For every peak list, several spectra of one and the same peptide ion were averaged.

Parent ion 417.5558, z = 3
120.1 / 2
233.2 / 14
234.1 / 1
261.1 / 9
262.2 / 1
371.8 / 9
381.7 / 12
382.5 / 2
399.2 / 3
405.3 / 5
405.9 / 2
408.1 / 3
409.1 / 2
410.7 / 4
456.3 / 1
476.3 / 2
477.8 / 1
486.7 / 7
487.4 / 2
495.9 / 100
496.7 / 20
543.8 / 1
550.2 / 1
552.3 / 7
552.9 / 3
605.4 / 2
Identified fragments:
| m/z | ion |
|---|---|
| 605.4 | y5 |
| 371.8 | y6(2+) +H |
| 495.9 | y8(2+) +FT |
| 552.3 | y9(2+) +L |
| 261.1 | b2 +FL |
| 408.1 | b3 +F |
| 486.7 | y8-H2O(2+) |
| 233.2 | a2 |
Best hit: FLFTHESTLR (secure)
Molecular formula: C58H87N15O16 | Calculated mass: 1249.6455 Da | Intensity explained: 71% | Species: Schizosaccharomyces pombe | Residues whose order the peaks leave open: E6-R10

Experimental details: Organism(s): Schizosaccharomyces pombe. The fragmentation method was CID. Expect fragment mass errors of up to 0.5 m/z.